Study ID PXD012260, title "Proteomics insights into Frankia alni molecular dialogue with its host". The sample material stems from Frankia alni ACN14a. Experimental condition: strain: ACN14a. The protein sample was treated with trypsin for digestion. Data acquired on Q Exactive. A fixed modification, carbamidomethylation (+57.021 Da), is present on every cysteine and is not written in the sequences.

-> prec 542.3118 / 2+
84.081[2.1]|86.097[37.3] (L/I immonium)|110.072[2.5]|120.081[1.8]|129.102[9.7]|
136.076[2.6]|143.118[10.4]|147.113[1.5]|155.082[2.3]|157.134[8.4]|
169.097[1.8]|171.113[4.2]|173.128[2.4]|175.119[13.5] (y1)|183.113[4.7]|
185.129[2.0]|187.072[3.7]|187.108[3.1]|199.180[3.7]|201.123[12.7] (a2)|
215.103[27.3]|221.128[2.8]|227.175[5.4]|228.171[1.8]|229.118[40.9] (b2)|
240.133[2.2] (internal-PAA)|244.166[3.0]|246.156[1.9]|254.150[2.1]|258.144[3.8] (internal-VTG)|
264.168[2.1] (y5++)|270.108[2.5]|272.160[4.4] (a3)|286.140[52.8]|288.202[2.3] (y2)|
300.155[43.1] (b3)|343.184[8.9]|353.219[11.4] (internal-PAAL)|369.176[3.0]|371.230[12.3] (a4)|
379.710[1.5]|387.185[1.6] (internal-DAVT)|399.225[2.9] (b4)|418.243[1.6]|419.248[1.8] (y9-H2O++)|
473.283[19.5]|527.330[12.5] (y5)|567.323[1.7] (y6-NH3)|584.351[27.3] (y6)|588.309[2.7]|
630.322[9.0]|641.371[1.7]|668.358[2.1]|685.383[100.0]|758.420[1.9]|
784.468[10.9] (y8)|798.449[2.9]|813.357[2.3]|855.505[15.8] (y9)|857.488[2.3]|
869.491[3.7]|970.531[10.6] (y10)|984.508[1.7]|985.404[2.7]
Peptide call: IDAVTGPAALR
Certainty: 0.99
Theoretical neutral mass: 1082.6084 Da; Mass error: +0.6 ppm; Cleavages seen: 8 of 10; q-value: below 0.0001; From protein: Uncharacterized protein (FRAAL6191, Q0RCL0); Position in protein: 93-103; Taxon: Frankia alni; Stretches of unproven order: P7-A9
Probable second peptide in the scan: VDAIPDGGLAR, charge 2, m/z 542.29; its peaks: b2 (215.10); y2 (246.16); b3 (286.14); y5 (473.28); y6 (588.31); y8 (798.45); y10 (984.51)